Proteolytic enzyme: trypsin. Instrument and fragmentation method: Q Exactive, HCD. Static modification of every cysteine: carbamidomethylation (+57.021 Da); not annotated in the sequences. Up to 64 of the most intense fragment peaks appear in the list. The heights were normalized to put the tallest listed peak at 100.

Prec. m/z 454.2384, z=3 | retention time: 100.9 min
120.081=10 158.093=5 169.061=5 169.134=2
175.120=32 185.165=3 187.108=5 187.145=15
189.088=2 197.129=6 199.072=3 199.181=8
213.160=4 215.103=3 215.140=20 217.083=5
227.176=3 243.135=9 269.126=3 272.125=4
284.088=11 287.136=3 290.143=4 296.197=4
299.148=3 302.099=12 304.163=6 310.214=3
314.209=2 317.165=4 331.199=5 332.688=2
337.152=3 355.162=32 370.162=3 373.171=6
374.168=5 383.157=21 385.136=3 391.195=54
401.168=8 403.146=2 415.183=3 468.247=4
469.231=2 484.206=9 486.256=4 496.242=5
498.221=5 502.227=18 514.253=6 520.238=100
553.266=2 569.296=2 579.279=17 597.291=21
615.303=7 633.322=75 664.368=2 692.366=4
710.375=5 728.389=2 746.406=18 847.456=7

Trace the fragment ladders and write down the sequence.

From precursor m/z 454.2384 and charge 3+, the neutral mass comes to 1359.693 Da.

y-ion ladder, read starting at the C-terminus, from H2O plus a proton (19.018):
y1 175.120: +156.102 = R
y2 304.163: +129.043 = E
y3 391.195: +87.032 = S
y4 520.238: +129.043 = E
y5 633.322: +113.084 = L/I
y6 746.406: +113.084 = L/I
y7 847.456: +101.050 = T
Last y -> MH+ (whole peptide): 513.24 = a gap, not read here

From the N-terminus, the b series, with one proton (1.007) as its origin:
b? 302.099: +301.092 = maybe D + W; order not shown
b? 401.168: +99.069 = V
b? 514.253: +113.085 = L/I
b? 615.303: +101.050 = T
b? 728.389: +113.086 = L/I

These steps get as far as {301.092}VLTLLESER, leaving the gaps open. Any L could be I.

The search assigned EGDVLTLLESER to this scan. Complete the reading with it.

- EGD: calculated 301.091, observed 301.092
Whole peptide: calculated 1359.688 Da, measured 1359.693.

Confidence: 0.99
Annotation:
- 158.093: y1-NH3
- 169.061: b2-H2O
- 175.120: y1
- 185.165: VL-CO internal
- 187.108: DV-CO internal
- 187.145: LT-CO internal
- 189.088: ES-CO internal
- 197.129: LT-H2O internal
- 199.072: ES-H2O internal
- 199.181: LL-CO internal
- 213.160: VL internal
- 215.103: DV internal
- 215.140: LT internal
- 217.083: ES internal
- 227.176: LL internal
- 243.135: LE internal
- 272.125: GDV internal
- 284.088: b3-H2O
- 287.136: y2-NH3
- 296.197: VLT-H2O internal
- 302.099: b3
- 304.163: y2
- 314.209: VLT internal
- 317.165: y5 2+
- 373.171: a4
- 374.168: y3-NH3
- 383.157: b4-H2O
- 391.195: y3
- 401.168: b4
- 486.256: a5
- 496.242: b5-H2O
- 502.227: y4-H2O
- 514.253: b5
- 520.238: y4
- 597.291: b6-H2O
- 615.303: b6
- 633.322: y5
- 710.375: b7-H2O
- 728.389: b7
- 746.406: y6
- 847.456: y7